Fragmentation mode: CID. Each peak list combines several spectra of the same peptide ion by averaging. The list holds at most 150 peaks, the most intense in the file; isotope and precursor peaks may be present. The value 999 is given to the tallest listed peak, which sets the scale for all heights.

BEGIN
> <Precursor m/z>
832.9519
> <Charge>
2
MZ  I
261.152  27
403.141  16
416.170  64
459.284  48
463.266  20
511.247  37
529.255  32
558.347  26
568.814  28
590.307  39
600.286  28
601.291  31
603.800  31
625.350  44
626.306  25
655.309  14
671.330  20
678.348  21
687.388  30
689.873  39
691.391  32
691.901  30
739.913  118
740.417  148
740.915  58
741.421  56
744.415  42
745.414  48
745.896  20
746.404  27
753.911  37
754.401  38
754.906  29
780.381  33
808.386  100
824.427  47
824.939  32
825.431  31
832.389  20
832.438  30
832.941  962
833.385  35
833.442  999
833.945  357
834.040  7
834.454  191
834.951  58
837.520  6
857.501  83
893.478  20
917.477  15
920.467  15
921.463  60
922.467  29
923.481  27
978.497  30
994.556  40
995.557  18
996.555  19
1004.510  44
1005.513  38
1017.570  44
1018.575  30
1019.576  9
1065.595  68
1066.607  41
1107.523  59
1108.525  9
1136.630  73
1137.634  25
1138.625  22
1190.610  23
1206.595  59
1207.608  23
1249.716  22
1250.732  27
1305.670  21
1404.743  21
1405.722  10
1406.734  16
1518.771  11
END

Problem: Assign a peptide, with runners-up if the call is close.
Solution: SAQELAAHIGEVVVNK
Match confidence: near certain

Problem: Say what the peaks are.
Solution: 261.152 is y(2)+ | 416.170 is b(4)+ | 459.284 is y(4)+ | 511.247 is b(5)-H2O+ | 529.255 is b(5)+ | 558.347 is y(5)+ | 568.814 is y(11)++ | 600.286 is b(6)+ | 603.800 is b(12)++ | 625.350 is y(12)++ | 671.330 is b(7)+ | 687.388 is y(6)+ | 689.873 is y(13)++ | 744.415 is y(7)+ | 745.414 is y(14)-NH3++ | 753.911 is y(14)++ | 754.401 is y(14)++ M+1 | 754.906 is y(14)++ M+2 | 780.381 is a(8)+ | 808.386 is b(8)+ | 824.427 is parent-NH3++ | 824.939 is parent-NH3++ M+1 | 825.431 is parent-NH3++ M+2 | 832.941 is parent++ | 833.442 is parent++ M+1 | 833.945 is parent++ M+2 | 834.454 is parent++ M+3 | 857.501 is y(8)+ | 893.478 is a(9)+ | 921.463 is b(9)+ | 922.467 is b(9)+ M+1 | 923.481 is b(9)+ M+2 | 978.497 is b(10)+ | 994.556 is y(9)+ | 995.557 is y(9)+ M+1 | 996.555 is y(9)+ M+2 | 1065.595 is y(10)+ | 1066.607 is y(10)+ M+1 | 1107.523 is b(11)+ | 1108.525 is b(11)+ M+1 | 1136.630 is y(11)+ | 1137.634 is y(11)+ M+1 | 1138.625 is y(11)+ M+2 | 1206.595 is b(12)+ | 1207.608 is b(12)+ M+1 | 1249.716 is y(12)+ | 1250.732 is y(12)+ M+1 | 1305.670 is b(13)+ | 1404.743 is b(14)+ | 1518.771 is b(15)+

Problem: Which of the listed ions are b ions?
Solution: b4, b5, b6, b7, b8, b9, b10, b11, b12, b13, b14 and b15.

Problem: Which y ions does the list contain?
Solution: y2, y4, y5, y6, y7, y8, y9, y10, y11, y12, y13 and y14.

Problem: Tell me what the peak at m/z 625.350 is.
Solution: The ion observed at m/z 625.350 is y(12)++. It represents the last 12 residues (LAAHIGEVVVNK), charge 2+.